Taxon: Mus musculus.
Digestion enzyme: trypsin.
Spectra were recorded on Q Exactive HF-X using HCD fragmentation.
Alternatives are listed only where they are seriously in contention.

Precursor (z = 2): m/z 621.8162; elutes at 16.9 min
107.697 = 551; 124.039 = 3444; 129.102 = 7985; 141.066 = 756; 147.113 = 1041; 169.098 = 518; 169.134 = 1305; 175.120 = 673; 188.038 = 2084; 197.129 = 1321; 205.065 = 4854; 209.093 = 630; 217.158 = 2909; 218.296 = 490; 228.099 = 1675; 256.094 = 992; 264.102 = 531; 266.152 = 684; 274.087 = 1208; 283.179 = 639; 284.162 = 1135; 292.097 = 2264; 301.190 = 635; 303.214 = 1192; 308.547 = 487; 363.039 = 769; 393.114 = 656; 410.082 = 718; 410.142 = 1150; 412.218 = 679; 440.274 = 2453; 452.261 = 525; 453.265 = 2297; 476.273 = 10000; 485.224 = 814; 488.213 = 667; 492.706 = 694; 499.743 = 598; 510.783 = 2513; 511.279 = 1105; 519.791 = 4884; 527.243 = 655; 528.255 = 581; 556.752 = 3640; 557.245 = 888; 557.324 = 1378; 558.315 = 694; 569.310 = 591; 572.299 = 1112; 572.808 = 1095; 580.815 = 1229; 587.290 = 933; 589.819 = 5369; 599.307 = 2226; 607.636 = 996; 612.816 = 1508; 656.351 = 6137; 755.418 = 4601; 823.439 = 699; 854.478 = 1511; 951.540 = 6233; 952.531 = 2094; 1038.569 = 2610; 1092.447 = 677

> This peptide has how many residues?
Length: 11 residues.

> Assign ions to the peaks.
mz,ion
147.113,y1 +K
303.214,y2 +R
440.274,y3 +H
569.310,y4 +E
656.351,y5 +S
755.418,y6 +V
854.478,y7 +V
951.540,y8 +P
476.273,y8^2+
1038.569,y9 +S
519.791,y9^2+
205.065,b2 +GM[Oxidation]
292.097,b3 +S
488.213,b5 +PV
587.290,b6 +V
129.102,y1-18
510.783,y9-18^2+
511.279,y9-17^2+
141.066,b2-64
228.099,b3-64
274.087,b3-18
264.102,a3
589.819,precursor-64^2+
612.816,precursor-18^2+
169.134,PV-28 internal
197.129,PV internal
266.152,SPV-18 internal
284.162,SPV internal

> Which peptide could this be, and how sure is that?
GM[Oxidation]SPVVSEHRK
Posterior probability: 0.99

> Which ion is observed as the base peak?
At m/z 476.273 the ion is y8^2+, which denotes the last 8 residues (PVVSEHRK), charge 2+.